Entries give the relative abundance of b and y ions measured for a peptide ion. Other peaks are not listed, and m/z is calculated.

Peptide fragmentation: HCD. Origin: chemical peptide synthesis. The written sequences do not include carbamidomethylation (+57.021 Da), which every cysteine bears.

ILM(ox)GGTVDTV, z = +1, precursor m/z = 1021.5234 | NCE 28
219.1339 (67) y(2)
227.1754 (183) b(2)
334.1609 (100) y(3)
374.2108 (816) b(3)
431.2323 (216) b(4)
433.2293 (50) y(4)
488.2537 (400) b(5)
534.2770 (117) y(5)
589.3014 (833) b(6)
591.2985 (50) y(6)
648.3199 (433) y(7)
688.3698 (749) b(7)
795.3553 (649) y(8)
803.3968 (999) b(8)
904.4445 (466) b(9)
908.4393 (150) y(9)

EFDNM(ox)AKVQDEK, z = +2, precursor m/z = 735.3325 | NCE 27
147.1128 (280) y(1)
276.1554 (549) y(2)
277.1183 (70) b(2)
391.1823 (500) y(3)
392.1452 (110) b(3)
519.2409 (619) y(4)
539.7635 (280) y(9)^2
597.2770 (569) y(10)^2
618.3093 (999) y(5)
670.8112 (200) y(11)^2
852.3557 (140) b(7)
951.4241 (110) b(8)
1078.5198 (180) y(9)
1079.4827 (120) b(9)
1193.5466 (330) y(10)
1194.5095 (190) b(10)

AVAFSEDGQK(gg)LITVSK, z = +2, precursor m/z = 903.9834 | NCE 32
147.1128 (200) y(1)
171.1128 (839) b(2)
234.1448 (849) y(2)
242.1499 (999) b(3)
333.2133 (280) y(3)
434.2609 (909) y(4)
547.3450 (410) y(5)
660.4291 (300) y(6)
709.8779 (200) y(12)^2
783.4121 (320) y(13)^2
818.9307 (140) y(14)^2
902.5670 (290) y(7)
905.4000 (110) b(9)
1087.6470 (519) y(9)
1147.5378 (110) b(10)
1202.6740 (400) y(10)
1260.6219 (80) b(11)
1331.7166 (250) y(11)
1418.7485 (589) y(12)
1565.8170 (170) y(13)

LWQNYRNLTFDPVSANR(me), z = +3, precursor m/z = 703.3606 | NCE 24
189.1346 (20) y(1)
300.1707 (400) b(2)
329.1876 (729) y(6)^2
374.2146 (40) y(3)
386.7010 (120) y(7)^2
428.2292 (40) b(3)
460.2352 (30) y(8)^2
461.2467 (250) y(4)
488.2434 (80) b(7)^2
510.7591 (30) y(9)^2
544.7855 (140) b(8)^2
560.3151 (110) y(5)
595.3093 (260) b(9)^2
657.3679 (989) y(6)
668.8435 (30) b(10)^2
702.3731 (80) y(12)^2
726.3569 (519) b(11)^2
772.3948 (410) y(7)
783.9048 (80) y(13)^2
824.4175 (30) b(13)^2
840.9263 (340) y(14)^2
904.9556 (999) y(15)^2
919.4632 (360) y(8)
975.4796 (80) b(7)
997.9952 (100) y(16)^2
1020.5109 (150) y(9)
1088.5636 (90) b(8)
1189.6113 (130) b(9)
1336.6797 (30) b(10)
1451.7067 (190) b(11)

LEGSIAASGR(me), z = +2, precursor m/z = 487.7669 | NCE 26
189.1346 (10) y(1)
243.1339 (410) b(2)
246.1561 (20) y(2)
294.6768 (10) y(6)^2
300.1554 (80) b(3)
333.1881 (90) y(3)
387.1874 (100) b(4)
404.2252 (240) y(4)
431.2249 (20) y(9)^2
475.2623 (609) y(5)
500.2715 (30) b(5)
588.3464 (220) y(6)
675.3784 (100) y(7)
732.3999 (999) y(8)
861.4424 (150) y(9)

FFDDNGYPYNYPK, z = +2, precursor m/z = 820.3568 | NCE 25
147.1128 (10) y(1)
244.1656 (210) y(2)
295.1441 (150) b(2)
407.2289 (90) y(3)
410.1711 (100) b(3)
521.2719 (50) y(4)
525.1980 (70) b(4)
639.2409 (50) b(5)
673.2884 (10) y(11)^2
684.3351 (30) y(5)
696.2624 (40) b(6)
746.8226 (30) y(12)^2
781.3879 (999) y(6)
859.3257 (80) b(7)
944.4512 (120) y(7)
1001.4727 (220) y(8)
1115.5156 (100) y(9)
1230.5426 (100) y(10)
1345.5696 (250) y(11)
1396.5481 (20) b(11)

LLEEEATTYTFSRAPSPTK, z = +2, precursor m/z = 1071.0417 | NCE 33
147.1128 (160) y(1)
227.1754 (659) b(2)
248.1605 (70) y(2)
345.2133 (519) y(3)
356.2180 (260) b(3)
432.2453 (110) y(4)
485.2606 (150) b(4)
529.2980 (320) y(5)
600.3351 (150) y(6)
614.3032 (140) b(5)
685.3403 (150) b(6)
728.8752 (100) y(13)^2
756.4363 (160) y(7)
764.3937 (150) y(14)^2
828.9150 (150) y(15)^2
843.4683 (420) y(8)
893.4363 (200) y(16)^2
957.9576 (270) y(17)^2
990.5367 (440) y(9)
1014.4996 (110) y(18)^2
1091.5844 (999) y(10)
1254.6477 (849) y(11)
1355.6954 (949) y(12)
1456.7430 (979) y(13)
1527.7802 (729) y(14)
1541.7482 (90) b(13)
1612.7853 (90) b(14)
1656.8228 (290) y(15)
1785.8654 (160) y(16)
1796.8701 (120) b(16)
1914.9080 (70) y(17)

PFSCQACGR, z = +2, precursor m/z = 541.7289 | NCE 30
175.1190 (30) y(1)
232.1404 (40) y(2)
245.1284 (230) b(2)
332.1605 (80) b(3)
376.1523 (30) y(6)^2
392.1711 (60) y(3)
419.6684 (20) y(7)^2
463.2082 (130) y(4)
492.1911 (20) b(4)
493.2026 (40) y(8)^2
591.2668 (120) y(5)
751.2974 (190) y(6)
838.3294 (999) y(7)
985.3978 (400) y(8)